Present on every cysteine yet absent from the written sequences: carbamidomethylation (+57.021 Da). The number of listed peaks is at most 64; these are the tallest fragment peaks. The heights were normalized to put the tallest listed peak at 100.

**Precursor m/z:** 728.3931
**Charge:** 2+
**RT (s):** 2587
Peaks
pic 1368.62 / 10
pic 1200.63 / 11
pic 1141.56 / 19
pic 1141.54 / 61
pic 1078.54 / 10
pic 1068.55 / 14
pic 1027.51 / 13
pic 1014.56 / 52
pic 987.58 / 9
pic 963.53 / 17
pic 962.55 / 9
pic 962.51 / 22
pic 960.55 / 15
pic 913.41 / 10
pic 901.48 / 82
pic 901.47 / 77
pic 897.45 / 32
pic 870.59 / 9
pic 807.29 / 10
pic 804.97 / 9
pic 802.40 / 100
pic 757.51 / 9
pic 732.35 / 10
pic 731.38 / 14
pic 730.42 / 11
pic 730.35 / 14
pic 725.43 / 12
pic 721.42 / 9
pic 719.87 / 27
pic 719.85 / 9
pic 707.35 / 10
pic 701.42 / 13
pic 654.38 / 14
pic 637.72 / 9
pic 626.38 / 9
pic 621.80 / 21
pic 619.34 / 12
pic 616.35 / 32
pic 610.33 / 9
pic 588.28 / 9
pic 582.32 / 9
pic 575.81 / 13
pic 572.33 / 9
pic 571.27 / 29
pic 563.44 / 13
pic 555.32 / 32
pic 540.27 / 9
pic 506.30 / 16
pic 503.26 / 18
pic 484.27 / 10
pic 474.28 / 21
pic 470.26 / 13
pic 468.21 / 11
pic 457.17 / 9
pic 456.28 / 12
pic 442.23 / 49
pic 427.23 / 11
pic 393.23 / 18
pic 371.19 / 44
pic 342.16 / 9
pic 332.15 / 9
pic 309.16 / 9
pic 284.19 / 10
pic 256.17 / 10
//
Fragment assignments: y7 802.40; y8 901.48; y9 1014.56; b5 442.23; b4 371.19; b6 555.32; y5 616.35; y4 503.26; b7 654.38; b8 725.43; y11 1200.63; b3 256.17; a7 626.38
Top candidate: ALADAIVADLEAQR
Conf.: secure
Mods: none | Formula: C62H106N18O22 | Error: -0.9 ppm | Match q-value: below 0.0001 | Protein: Heme chaperone HemW (CCNA_00144, A0A0H3C631) | Order not fixed by the main ion series: A1-A3, E11-R14

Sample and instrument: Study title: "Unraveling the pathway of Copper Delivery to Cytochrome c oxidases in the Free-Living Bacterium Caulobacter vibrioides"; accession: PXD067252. The origin of the sample is Caulobacter vibrioides NA1000. Conditions of this sample: strain: NA1000; material: whole cells. The protease here was trypsin. MS/MS acquired on timsTOF Pro.